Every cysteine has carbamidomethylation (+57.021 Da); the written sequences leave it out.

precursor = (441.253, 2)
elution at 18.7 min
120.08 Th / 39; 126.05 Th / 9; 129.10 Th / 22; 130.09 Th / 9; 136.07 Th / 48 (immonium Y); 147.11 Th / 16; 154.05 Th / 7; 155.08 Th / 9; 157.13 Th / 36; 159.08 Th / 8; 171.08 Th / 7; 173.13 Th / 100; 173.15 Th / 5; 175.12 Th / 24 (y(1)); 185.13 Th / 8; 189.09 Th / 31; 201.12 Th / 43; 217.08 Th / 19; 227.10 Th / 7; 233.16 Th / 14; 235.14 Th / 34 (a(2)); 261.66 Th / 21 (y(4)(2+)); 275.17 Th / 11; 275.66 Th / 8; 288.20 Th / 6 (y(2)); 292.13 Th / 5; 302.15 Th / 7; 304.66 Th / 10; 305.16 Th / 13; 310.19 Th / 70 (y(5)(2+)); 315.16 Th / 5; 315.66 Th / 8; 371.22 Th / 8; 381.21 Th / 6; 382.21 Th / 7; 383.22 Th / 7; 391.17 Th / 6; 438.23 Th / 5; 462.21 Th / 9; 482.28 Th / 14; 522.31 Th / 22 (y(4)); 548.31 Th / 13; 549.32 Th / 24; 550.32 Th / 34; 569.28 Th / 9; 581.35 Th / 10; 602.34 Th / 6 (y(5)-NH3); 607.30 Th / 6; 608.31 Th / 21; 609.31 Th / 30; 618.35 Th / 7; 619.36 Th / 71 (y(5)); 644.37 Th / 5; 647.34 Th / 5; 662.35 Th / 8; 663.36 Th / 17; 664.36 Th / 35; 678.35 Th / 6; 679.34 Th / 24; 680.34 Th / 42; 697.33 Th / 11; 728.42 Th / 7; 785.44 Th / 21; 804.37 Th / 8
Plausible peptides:
* YVPPHLR: leaning, 80%
Measured neutral mass: 880.491 Da

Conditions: Sample source (organism): Caenorhabditis elegans. Experimental condition: material: embryos; treatment: heat stress (26 °C); extract: GFP-Trap immunoprecipitation. Proteolysis was carried out with trypsin. MS/MS on Orbitrap Exploris 480, fragmentation by HCD.